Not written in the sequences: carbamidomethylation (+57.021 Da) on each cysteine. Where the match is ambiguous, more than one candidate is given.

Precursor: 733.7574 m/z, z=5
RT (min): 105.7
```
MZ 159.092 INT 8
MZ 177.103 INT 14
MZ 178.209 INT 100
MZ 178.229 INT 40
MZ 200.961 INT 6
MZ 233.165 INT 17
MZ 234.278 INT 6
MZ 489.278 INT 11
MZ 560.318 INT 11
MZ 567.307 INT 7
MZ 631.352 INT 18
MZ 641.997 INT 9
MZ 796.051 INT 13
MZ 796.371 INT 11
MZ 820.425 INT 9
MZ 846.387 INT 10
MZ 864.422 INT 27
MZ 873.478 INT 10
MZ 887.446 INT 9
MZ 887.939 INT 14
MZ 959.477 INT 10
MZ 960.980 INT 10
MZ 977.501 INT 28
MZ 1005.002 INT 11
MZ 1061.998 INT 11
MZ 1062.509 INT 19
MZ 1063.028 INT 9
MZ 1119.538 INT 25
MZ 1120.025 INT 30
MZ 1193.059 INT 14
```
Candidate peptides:
1. FISDKDASIVGFFDDSFSEAHSEFLK(+114.04)AASNLR (0.90)
PTMs: a diglycine remnant of ubiquitin on K26 | Mass error: +0.7 ppm | Intensity explained: 46% | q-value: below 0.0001 | Protein's organism: Homo sapiens | Precursor neutral mass: 3663.751 Da | Order not fixed by the main ion series: F1-S8, V10-G11, D15-S16, S18-L25, S29-R32
Assigned peaks:
a2	233.165
y4	489.278
y5	560.318
b11 2+	567.307
y6	631.352
b8-H2O	846.387
b8	864.422
y7	873.478
y15 2+	887.446
b9-H2O	959.477
y16 2+	960.980
b9	977.501
y18 2+	1061.998
y18 2+ isotope	1062.509
y19 2+	1119.538
y20 2+	1193.059

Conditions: The sample comes from Homo sapiens. Sample conditions: strain: HEK293T; material: cells; genotype: mysterin RING finger mutant (H4014N) overexpression; extract: K-ε-GG ubiquitin remnant peptide enrichment. Digest: trypsin. Spectra from Orbitrap Fusion Lumos, fragmentation method HCD.